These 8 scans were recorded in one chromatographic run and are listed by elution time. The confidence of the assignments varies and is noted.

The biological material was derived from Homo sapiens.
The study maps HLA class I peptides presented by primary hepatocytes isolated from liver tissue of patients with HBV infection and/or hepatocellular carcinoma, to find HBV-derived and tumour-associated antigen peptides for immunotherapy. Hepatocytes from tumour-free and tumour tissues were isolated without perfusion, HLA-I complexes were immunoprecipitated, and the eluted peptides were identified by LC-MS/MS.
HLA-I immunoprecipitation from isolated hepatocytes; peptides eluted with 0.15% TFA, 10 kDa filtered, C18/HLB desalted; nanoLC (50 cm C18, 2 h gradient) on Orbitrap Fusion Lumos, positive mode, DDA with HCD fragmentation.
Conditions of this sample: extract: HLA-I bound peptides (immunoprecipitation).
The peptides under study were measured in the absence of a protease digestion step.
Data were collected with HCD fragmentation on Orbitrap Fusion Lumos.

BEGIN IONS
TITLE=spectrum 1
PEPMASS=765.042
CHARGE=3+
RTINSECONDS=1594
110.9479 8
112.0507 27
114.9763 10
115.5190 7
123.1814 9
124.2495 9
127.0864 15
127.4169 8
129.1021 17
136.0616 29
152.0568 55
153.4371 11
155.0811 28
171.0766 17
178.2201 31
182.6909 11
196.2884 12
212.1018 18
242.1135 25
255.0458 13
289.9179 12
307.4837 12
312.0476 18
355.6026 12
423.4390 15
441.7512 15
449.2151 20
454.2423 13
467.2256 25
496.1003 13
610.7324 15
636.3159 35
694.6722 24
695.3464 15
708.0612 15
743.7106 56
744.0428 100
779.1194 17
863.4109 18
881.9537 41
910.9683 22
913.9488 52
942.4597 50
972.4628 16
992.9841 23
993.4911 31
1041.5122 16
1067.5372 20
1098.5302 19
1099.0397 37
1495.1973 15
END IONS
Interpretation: PGGPTGLQPFRCAALDGAIYCVS
Certainty: 90%
Ion assignments: 913.9488: y17++; 942.4597: y18++; 1099.0397: y22++ isotope; 993.4911: b20++; 155.0811: b2; 467.2256: b6; 694.6722: y20+++; 992.9841: y19++; 449.2151: b6-H2O; 1098.5302: y22++; 212.1018: b3; 1041.5122: y20++; 127.0864: a2

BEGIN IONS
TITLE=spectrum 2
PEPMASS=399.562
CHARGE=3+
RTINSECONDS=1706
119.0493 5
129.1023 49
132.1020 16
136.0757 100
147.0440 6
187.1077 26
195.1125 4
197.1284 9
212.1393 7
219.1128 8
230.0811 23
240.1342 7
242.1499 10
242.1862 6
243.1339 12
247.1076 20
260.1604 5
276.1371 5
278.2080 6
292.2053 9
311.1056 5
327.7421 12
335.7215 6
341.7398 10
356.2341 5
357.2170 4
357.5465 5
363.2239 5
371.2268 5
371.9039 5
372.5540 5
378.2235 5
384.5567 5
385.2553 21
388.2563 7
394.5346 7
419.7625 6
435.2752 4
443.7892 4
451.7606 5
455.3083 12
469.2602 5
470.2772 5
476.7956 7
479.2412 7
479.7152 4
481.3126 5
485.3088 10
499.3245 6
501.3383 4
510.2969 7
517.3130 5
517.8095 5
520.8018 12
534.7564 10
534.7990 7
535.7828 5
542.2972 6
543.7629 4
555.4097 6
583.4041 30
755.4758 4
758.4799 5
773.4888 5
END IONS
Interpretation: YM(ox)KEKLKQL
Certainty: 99%
Ion assignments: 136.0757: Imm-Y; 247.1076: b2-CH4SO; 132.1020: y1; 243.1339: y2-NH3; 485.3088: y8-CH4SO++; 242.1499: y2-H2O; 388.2563: y3; 499.3245: int. KEKL; 311.1056: b2; 758.4799: y6; 469.2602: b7++; 517.3130: y8++; 371.2268: y3-NH3; 260.1604: y2; 435.2752: y7-NH3++; 501.3383: y4; 443.7892: y7++

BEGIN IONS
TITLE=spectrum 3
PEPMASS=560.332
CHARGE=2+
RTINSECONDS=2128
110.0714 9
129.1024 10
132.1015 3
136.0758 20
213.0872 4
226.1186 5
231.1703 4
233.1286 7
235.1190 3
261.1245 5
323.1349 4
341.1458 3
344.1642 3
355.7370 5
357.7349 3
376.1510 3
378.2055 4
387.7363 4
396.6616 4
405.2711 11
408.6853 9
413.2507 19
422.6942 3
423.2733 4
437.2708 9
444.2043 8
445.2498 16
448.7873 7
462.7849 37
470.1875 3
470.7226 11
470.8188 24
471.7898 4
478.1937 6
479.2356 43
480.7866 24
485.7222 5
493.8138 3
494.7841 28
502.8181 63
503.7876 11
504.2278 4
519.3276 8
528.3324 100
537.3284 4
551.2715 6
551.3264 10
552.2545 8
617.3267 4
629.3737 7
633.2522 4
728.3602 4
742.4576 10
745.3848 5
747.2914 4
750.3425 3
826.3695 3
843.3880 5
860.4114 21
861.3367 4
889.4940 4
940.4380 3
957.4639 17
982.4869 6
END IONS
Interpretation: DTRKKIM(ox)VL
Certainty: 99%
Ion assignments: 528.3324: precursor-CH4SO++; 502.8181: y8++; 494.7841: b8++; 470.8188: y8-CH4SO++; 445.2498: b7++; 742.4576: b6; 551.3264: precursor-H2O++; 629.3737: b5; 231.1703: y2; 889.4940: b7; 378.2055: y3; 132.1015: y1; 493.8138: y8-H2O++
Likely also present: YPDQENNKL (2+), giving 261.1245: b2; 376.1510: b3; 617.3267: y5; 633.2522: b5; 745.3848: y6; 747.2914: b6; 860.4114: y7; 861.3367: b7; 957.4639: y8

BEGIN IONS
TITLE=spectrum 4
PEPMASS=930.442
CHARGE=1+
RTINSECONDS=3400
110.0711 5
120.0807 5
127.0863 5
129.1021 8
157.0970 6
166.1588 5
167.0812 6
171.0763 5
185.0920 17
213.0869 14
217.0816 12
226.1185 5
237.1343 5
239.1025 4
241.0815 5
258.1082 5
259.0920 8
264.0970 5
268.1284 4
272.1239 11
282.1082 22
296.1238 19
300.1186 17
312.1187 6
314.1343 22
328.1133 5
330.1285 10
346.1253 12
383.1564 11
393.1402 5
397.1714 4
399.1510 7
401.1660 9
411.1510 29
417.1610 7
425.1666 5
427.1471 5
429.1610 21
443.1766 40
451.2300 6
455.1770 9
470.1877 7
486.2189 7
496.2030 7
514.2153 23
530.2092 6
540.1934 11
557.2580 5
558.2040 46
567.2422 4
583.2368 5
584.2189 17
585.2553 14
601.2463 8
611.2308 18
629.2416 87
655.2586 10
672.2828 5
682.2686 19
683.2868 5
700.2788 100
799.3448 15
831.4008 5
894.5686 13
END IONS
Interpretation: PSEEDAAIV
Certainty: 55%
Could also be: DPSEEAAVL 35%
Ion assignments (first sequence): 700.2788: b7; 629.2416: b6; 558.2040: b5; 443.1766: b4; 314.1343: b3; 682.2686: b7-H2O; 611.2308: b6-H2O; 185.0920: b2; 346.1253: int. SEE; 217.0816: int. SE; 540.1934: b5-H2O; 259.0920: int. EE; 601.2463: a6; 530.2092: a5; 157.0970: a2; 425.1666: b4-H2O; 328.1133: int. SEE-H2O; 241.0815: int. EE-H2O; 672.2828: a7; 258.1082: int. DAA

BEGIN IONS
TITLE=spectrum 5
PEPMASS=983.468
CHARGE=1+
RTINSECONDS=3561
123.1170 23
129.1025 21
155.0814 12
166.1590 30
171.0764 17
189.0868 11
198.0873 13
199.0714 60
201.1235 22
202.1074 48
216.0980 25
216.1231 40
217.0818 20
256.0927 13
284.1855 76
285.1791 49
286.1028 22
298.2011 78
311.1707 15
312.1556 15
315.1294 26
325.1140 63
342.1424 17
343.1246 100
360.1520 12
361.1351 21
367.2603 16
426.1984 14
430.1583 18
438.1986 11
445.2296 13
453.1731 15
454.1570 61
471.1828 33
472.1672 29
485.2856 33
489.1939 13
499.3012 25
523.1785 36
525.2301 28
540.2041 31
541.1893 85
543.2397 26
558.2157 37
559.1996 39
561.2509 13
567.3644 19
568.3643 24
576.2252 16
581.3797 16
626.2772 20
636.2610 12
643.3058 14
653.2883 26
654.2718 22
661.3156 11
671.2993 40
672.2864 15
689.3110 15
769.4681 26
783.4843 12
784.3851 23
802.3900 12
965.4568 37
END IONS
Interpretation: QSGSESLLY
Certainty: 99%
Ion assignments: 343.1246: b4-NH3; 671.2993: b7-H2O; 559.1996: b6-NH3; 965.4568: precursor-H2O; 558.2157: b6-H2O; 471.1828: b5-H2O; 472.1672: b5-NH3; 216.0980: b2; 784.3851: b8-H2O; 361.1351: int. SGSE; 342.1424: b4-H2O; 576.2252: b6; 689.3110: b7; 672.2864: b7-NH3; 489.1939: b5; 360.1520: b4; 802.3900: b8; 661.3156: a7

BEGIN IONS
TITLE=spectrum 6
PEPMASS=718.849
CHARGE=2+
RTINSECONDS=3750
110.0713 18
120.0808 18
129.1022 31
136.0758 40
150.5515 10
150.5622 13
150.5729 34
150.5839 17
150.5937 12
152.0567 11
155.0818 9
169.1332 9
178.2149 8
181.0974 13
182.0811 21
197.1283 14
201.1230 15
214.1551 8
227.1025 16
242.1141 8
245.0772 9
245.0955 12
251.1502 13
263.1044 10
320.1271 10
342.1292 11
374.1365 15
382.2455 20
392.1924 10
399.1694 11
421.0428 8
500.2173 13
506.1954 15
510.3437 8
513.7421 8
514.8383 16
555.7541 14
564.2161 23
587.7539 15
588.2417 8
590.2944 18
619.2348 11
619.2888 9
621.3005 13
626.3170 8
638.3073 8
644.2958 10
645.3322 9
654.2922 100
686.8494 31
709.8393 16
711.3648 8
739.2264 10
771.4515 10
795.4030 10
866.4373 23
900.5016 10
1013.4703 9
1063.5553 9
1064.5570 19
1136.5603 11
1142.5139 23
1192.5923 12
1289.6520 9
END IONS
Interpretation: M(ox)PEYENFKHLL
Certainty: 99%
Ion assignments: 136.0758: Imm-Y; 686.8494: precursor-CH4SO++; 382.2455: y3; 110.0713: Imm-H; 120.0808: Imm-F; 709.8393: precursor-H2O++; 374.1365: b3; 587.7539: b9-H2O++; 181.0974: b2-CH4SO; 245.0955: b2; 1192.5923: y9; 644.2958: b10-H2O++; 900.5016: y7; 771.4515: y6; 1289.6520: y10; 1063.5553: y8; 645.3322: y10++; 510.3437: y4; 588.2417: b9-NH3++

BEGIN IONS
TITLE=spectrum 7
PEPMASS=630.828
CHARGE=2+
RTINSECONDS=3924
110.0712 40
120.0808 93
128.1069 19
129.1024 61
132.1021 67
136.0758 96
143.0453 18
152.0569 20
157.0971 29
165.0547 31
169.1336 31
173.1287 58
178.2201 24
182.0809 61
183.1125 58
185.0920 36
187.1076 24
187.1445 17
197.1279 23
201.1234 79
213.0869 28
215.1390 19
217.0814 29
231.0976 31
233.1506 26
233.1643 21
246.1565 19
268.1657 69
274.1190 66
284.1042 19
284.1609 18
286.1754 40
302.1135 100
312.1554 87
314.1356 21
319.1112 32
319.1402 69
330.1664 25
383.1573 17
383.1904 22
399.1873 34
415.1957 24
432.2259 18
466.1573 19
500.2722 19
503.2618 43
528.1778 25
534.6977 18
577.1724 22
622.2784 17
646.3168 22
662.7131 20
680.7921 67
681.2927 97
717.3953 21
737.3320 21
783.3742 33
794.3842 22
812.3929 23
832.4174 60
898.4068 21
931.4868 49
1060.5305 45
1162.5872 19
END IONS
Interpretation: VTEVDTLALHY
Certainty: 99%
Ion assignments: 136.0758: Imm-Y; 312.1554: b3-H2O; 201.1234: b2; 319.1402: y2; 268.1657: int. TLA-H2O; 182.0809: y1; 832.4174: y7; 173.1287: a2; 183.1125: b2-H2O; 931.4868: y8; 1060.5305: y9; 503.2618: y4; 110.0712: Imm-H; 286.1754: int. TLA; 330.1664: b3; 717.3953: y6; 432.2259: y3

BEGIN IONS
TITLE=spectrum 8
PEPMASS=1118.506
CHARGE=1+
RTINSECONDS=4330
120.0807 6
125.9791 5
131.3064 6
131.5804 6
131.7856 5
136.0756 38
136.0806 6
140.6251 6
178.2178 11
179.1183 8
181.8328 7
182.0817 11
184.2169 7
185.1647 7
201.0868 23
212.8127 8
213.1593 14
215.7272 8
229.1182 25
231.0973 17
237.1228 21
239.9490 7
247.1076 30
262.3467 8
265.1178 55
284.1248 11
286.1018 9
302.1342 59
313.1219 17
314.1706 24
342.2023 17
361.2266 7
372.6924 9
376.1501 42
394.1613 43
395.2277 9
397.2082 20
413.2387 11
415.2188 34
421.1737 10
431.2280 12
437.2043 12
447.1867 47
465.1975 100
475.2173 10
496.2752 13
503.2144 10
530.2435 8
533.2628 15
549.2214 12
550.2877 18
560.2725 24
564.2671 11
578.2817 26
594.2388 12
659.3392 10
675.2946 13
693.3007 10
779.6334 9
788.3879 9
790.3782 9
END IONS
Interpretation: YTEAIVEMY
Certainty: 99%
Ion assignments: 465.1975: b4; 302.1342: int. TEA; 265.1178: b2; 447.1867: b4-H2O; 394.1613: b3; 136.0756: Imm-Y; 415.2188: int. TEAI; 578.2817: b5; 560.2725: b5-H2O; 314.1706: int. EAI; 237.1228: a2; 550.2877: a5; 342.2023: int. IVE; 313.1219: y2; 437.2043: a4; 284.1248: int. TEA-H2O; 413.2387: int. EAIV; 182.0817: y1; 659.3392: b6-H2O; 788.3879: b7-H2O